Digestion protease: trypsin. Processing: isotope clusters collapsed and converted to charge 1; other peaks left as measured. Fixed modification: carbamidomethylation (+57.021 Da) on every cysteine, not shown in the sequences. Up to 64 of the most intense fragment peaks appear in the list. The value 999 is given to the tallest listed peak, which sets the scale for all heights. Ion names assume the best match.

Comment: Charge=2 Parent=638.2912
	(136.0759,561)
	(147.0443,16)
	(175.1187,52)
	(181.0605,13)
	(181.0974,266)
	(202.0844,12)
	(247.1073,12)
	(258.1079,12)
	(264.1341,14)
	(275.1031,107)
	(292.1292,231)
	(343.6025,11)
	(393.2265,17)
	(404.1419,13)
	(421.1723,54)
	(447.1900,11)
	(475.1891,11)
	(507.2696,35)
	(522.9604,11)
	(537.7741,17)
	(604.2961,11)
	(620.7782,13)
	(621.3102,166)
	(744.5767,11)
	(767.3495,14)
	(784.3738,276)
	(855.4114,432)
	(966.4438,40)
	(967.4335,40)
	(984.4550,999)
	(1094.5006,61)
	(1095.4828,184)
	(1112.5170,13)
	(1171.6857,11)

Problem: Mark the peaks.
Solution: y1 at 175.1187 | y3 at 393.2265 | y4 at 507.2696 | y5 at 621.3102 | y6 at 784.3738 | y7 at 855.4114 | y8 at 984.4550 | y9 at 1112.5170 | b2 at 292.1292 | b3 at 421.1723 | y6-NH3 at 767.3495 | y8-H2O at 966.4438 | y8-NH3 at 967.4335 | y9-H2O at 1094.5006 | y9-NH3 at 1095.4828 | b2-NH3 at 275.1031 | b3-NH3 at 404.1419 | a2 at 264.1341 | QE internal at 258.1079 | Imm-Y at 136.0759

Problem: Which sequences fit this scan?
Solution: YQEAYNNFAR - 99%

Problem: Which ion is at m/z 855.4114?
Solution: m/z 855.4114 represents y7, namely the last 7 residues (AYNNFAR), charge 1+.